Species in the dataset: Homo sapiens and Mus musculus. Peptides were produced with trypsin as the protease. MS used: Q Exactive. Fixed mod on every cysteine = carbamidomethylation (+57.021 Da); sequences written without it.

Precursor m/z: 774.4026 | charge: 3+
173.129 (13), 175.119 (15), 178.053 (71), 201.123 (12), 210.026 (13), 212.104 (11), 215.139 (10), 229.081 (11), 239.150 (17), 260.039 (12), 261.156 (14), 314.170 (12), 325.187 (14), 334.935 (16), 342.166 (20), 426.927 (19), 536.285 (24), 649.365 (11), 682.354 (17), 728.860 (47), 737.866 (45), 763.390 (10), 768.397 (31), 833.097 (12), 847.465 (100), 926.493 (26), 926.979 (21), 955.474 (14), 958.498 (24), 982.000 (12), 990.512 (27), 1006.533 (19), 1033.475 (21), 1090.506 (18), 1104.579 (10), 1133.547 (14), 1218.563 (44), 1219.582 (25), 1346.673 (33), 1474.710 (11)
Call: (ac)-ADIQTERAYQKQPTIFQNK (0.99)
Modified residues: acetylation on the N-terminus
Chemical formula: C102H161N29O33
Calculated mass: 2320.1812 Da
Precursor error: +2.1 ppm
Peak annotations:
  261.156 y_2 +NK
  536.285 y_4 +FQ
  649.365 y_5 +I
  325.187 y_5++
  847.465 y_7 +PT
  926.493 y_15++
  990.512 y_16++ +Q
  1104.579 y_18++ +DI
  229.081 b_2 +(ac)-AD
  342.166 b_3 +I
  1090.506 b_9
  1218.563 b_10 +Q
  1346.673 b_11 +K
  1474.710 b_12 +Q
  737.866 b_12++
  958.498 y_8-NH3
  982.000 y_16-NH3++
  728.860 b_12-H2O++
  314.170 a_3
  768.397 precursor-H2O+++
  215.139 internal TI